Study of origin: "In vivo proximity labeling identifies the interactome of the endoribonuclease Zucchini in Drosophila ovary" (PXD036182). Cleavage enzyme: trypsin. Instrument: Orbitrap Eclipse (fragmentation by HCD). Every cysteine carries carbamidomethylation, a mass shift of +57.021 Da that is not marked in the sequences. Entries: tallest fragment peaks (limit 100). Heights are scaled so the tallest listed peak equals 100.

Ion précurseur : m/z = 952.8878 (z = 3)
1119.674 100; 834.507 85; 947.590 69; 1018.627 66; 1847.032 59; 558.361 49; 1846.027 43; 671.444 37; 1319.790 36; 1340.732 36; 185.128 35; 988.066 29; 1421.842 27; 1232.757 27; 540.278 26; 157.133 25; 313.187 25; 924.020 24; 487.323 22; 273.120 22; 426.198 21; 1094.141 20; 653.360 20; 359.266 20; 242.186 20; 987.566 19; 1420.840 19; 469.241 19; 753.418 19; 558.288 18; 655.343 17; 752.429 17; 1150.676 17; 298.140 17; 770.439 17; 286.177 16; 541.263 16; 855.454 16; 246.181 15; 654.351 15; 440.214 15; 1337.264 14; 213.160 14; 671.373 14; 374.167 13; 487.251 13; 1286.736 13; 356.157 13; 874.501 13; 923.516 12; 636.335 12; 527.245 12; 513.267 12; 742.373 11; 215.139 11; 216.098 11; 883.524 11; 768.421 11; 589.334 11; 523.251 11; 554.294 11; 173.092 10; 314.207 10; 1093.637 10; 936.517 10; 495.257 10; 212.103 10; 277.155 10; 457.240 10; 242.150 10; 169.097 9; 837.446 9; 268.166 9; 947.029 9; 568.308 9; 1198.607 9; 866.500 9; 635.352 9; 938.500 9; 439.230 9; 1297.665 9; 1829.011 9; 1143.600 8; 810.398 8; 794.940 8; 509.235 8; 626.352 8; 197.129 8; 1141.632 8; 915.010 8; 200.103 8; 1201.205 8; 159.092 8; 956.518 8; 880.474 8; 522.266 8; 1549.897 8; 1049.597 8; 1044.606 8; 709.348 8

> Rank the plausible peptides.
LATGNTIVLKPAEQTSLTALYIAQLVK - 0.99

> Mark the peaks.
157.133 a_2, 169.097 int(PA), 173.092 int(AT), 185.128 b_2, 197.129 int(TI-H2O), 200.103 int(AQ), 213.160 int(IV), 215.139 int(TI), 216.098 int(NT), 242.150 int(QL), 242.186 int(LK), 246.181 y_2, 268.166 b_3-H2O, 273.120 int(TGN), 277.155 int(LY), 286.177 b_3, 298.140 int(PAE), 313.187 int(IAQ), 314.207 int(TIV), 359.266 y_3, 374.167 int(TGNT), 426.198 int(PAEQ), 439.230 b_5-H2O, 440.214 b_5-NH3, 457.240 b_5, 487.323 y_4, 527.245 int(PAEQT), 540.278 b_6-H2O, 541.263 b_6-NH3, 558.288 b_6, 558.361 y_5, 653.360 b_7-H2O, 654.351 b_7-NH3, 671.373 b_7, 671.444 y_6, 752.429 b_8-H2O, 753.418 b_8-NH3, 770.439 b_8, 834.507 y_7, 866.500 b_9-NH3, 883.524 b_9, 915.010 y_17-NH3^2, 923.516 y_17^2, 924.020 y_17^2+i, 947.590 y_8, 987.566 y_18^2, 988.066 y_18^2+i, 1018.627 y_9, 1093.637 y_20^2, 1094.141 y_20^2+i, 1119.674 y_10, 1141.632 b_22-NH3^2, 1232.757 y_11, 1319.790 y_12, 1420.840 y_13, 1421.842 y_13+i, 1829.011 y_17-NH3, 1846.027 y_17, 1847.032 y_17+i

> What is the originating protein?
aldehyde dehydrogenase (NAD(+)) (Q4QPQ0), residues 246 to 272; the same sequence is also encoded elsewhere (other genes: 1).

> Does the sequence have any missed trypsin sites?
No site was missed.

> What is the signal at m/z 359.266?
Assignment for m/z 359.266: y_3, i.e. the last 3 residues (LVK), charge 1+.

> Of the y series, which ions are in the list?
y2, y3, y4, y5, y6, y7, y8, y9, y10, y11, y12, y13, y17, y18 and y20.